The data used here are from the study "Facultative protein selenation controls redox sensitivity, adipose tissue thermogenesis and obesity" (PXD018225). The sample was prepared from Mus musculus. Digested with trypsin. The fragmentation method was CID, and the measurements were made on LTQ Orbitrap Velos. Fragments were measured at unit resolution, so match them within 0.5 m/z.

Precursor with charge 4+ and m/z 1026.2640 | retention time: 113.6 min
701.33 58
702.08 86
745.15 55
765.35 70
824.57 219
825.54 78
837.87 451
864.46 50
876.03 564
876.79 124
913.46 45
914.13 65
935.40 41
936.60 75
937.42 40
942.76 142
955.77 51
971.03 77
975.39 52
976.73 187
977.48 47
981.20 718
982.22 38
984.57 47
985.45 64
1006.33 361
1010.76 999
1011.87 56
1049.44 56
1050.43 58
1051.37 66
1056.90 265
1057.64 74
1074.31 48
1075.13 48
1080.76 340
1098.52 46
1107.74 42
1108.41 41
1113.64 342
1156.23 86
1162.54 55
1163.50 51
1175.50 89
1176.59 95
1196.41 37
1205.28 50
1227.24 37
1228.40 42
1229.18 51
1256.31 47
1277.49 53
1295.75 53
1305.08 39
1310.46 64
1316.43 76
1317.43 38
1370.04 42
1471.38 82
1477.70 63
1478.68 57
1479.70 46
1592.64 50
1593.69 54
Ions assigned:
765.35  y6
864.46  y7 +V
935.40  y8 +A
1162.54  y10 +LN
1477.70  y13 +LSD
1592.64  y14 +D
976.73  y23+++
1175.50  b8
824.57  b10++ +K(tmt)D
837.87  b17+++
876.03  b18+++ +D
942.76  b20+++ +LS
981.20  b21+++ +D
1056.90  b23+++ +LN
1113.64  b25+++ +AV
1156.23  b26+++ +Q
1163.50  y10 M+1
1478.68  y13 M+1
1593.69  y14 M+1
Peptide call: (tmt)-GLATFC(nem)LDK(tmt)DALRDEYDDLSDLNAVQM(ox)ESVR
Probability correct: 99%
Runners-up: -
PTMs: a TMT 6/10/11-plex tag on the N-terminus, N-ethylmaleimide on C6, a TMT 6/10/11-plex tag on K9 and oxidation on M27; Mass error: +4.7 ppm; Matched intensity: 47%; Organism: Mus musculus; Precursor neutral mass: 4101.027 Da; Residues the ladder does not order: G1-D8, K9-D10, A11-D17, L19-S20, L22-N23, M27-R31